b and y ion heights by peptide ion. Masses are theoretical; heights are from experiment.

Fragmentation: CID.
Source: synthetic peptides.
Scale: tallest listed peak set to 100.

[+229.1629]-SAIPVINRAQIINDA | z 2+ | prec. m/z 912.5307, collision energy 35
x=317.202 y=6 "b1+"
x=388.239 y=16 "b2+"
x=501.323 y=26 "b3+"
x=540.840 y=2 "b8++"
x=598.376 y=1 "b4+"
x=613.846 y=2 "y11++"
x=640.388 y=6 "b10++"
x=696.930 y=9 "b11++"
x=697.445 y=6 "b5+"
x=744.389 y=3 "y7+"
x=753.472 y=13 "b12++"
x=754.433 y=2 "y14++"
x=810.529 y=16 "b6+"
x=868.007 y=100 "b14++"
x=900.490 y=1 "y8+"
x=1014.533 y=3 "y9+"
x=1080.673 y=1 "b8+"
x=1127.617 y=3 "y10+"
x=1279.768 y=2 "b10+"
x=1323.738 y=48 "y12+"
x=1392.852 y=2 "b11+"
x=1436.822 y=3 "y13+"
x=1505.937 y=1 "b12+"
x=1507.859 y=2 "y14+"

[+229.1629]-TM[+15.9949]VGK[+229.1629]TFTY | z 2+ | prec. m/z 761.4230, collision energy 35
x=283.129 y=2 "y2+"
x=331.218 y=25 "b1+"
x=430.197 y=1 "y3+"
x=473.266 y=2 "y6++"
x=478.253 y=14 "b2+"
x=496.304 y=24 "b5++"
x=531.245 y=2 "y4+"
x=546.828 y=31 "b6++"
x=577.322 y=15 "b3+"
x=596.318 y=1 "y8++"
x=620.362 y=59 "b7++"
x=634.343 y=4 "b4+"
x=670.886 y=100 "b8++"
x=888.503 y=8 "y5+"
x=945.524 y=65 "y6+"
x=991.601 y=4 "b5+"
x=1044.593 y=31 "y7+"
x=1092.649 y=2 "b6+"
x=1191.628 y=15 "y8+"
x=1239.717 y=1 "b7+"

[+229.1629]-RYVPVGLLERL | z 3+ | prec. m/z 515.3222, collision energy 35
x=193.639 y=12 "b1++"
x=275.171 y=16 "b2++"
x=288.203 y=20 "y2+"
x=324.705 y=19 "b3++"
x=350.721 y=6 "y6++"
x=373.232 y=40 "b4++"
x=386.271 y=6 "b1+"
x=400.255 y=3 "y7++"
x=417.246 y=17 "y3+"
x=422.766 y=41 "b5++"
x=448.782 y=7 "y8++"
x=451.276 y=36 "b6++"
x=498.316 y=2 "y9++"
x=507.819 y=27 "b7++"
x=530.330 y=29 "y4+"
x=549.335 y=3 "b2+"
x=564.361 y=30 "b8++"
x=628.882 y=100 "b9++"
x=643.414 y=12 "y5+"
x=648.403 y=14 "b3+"
x=700.435 y=76 "y6+"
x=745.456 y=1 "b4+"
x=799.504 y=13 "y7+"
x=844.524 y=4 "b5+"
x=896.556 y=21 "y8+"
x=901.546 y=8 "b6+"
x=995.625 y=3 "y9+"
x=1014.630 y=5 "b7+"

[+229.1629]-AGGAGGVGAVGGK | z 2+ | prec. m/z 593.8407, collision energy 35
x=204.134 y=8 "y2+"
x=261.156 y=52 "y3+"
x=301.207 y=6 "b1+"
x=351.201 y=2 "y9++"
x=358.229 y=3 "b2+"
x=360.224 y=33 "y4+"
x=386.719 y=2 "y10++"
x=415.250 y=5 "b3+"
x=431.261 y=9 "y5+"
x=486.287 y=14 "b4+"
x=488.283 y=27 "y6+"
x=543.309 y=14 "b5+"
x=587.351 y=6 "y7+"
x=600.330 y=27 "b6+"
x=644.373 y=5 "y8+"
x=699.399 y=37 "b7+"
x=701.394 y=11 "y9+"
x=756.420 y=38 "b8+"
x=772.431 y=3 "y10+"
x=827.457 y=100 "b9+"
x=829.453 y=13 "y11+"
x=886.474 y=12 "y12+"
x=926.526 y=86 "b10+"
x=983.547 y=28 "b11+"
x=1040.569 y=21 "b12+"